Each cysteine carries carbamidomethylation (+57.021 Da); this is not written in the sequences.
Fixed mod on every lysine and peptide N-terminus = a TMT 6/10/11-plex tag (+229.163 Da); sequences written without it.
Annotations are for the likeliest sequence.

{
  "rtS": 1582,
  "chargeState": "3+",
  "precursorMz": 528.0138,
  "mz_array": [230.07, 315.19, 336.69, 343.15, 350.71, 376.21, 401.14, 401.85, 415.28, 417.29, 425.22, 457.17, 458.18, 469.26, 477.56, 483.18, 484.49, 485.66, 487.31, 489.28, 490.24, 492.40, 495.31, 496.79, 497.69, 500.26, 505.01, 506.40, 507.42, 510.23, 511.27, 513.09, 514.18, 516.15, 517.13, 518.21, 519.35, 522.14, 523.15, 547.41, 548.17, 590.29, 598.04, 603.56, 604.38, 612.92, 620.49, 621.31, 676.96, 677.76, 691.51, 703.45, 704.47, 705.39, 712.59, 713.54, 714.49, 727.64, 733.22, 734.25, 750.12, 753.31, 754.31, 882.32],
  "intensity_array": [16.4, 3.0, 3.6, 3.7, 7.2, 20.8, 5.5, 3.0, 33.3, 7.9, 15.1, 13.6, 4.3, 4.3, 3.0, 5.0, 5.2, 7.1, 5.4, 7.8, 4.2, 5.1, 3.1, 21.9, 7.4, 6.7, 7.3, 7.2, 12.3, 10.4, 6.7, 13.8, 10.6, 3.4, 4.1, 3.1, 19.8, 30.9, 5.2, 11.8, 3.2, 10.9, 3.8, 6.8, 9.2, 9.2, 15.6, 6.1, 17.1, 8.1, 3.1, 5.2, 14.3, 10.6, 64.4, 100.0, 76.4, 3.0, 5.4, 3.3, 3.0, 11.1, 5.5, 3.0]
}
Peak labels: 376.21 (y1 +K), 489.28 (y2 +I), 590.29 (y3 +T), 753.31 (y4 +Y), 882.32 (y5 +E), 620.49 (y6(2+) +K), 343.15 (b1 +L), 415.28 (b3(2+) +KE), 496.79 (b4(2+) +Y), 547.41 (b5(2+) +T), 315.19 (a1), 522.14 (parent-H2O(3+)), 754.31 (y4 isotope)
Peptide call: LKEYTIK (confident, 99%)
PTMs: only the fixed ones; Intensity explained: 23%; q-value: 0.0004; Source protein: Death-associated protein kinase 3 (DAPK3, O43293); Location: 302-308; Protein's organism: Homo sapiens; Order not fixed by the main ion series: none

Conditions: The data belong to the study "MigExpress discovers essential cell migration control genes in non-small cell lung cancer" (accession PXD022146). Sample from Homo sapiens. Conditions of this sample: material: cultured cells (cell lysate); medium: RPMI with 10% FBS. For digestion, trypsin was used. Peptides were fragmented with CID and the spectra were recorded on Orbitrap Fusion Lumos. Fragment masses are of low resolution, good to about 0.5 m/z.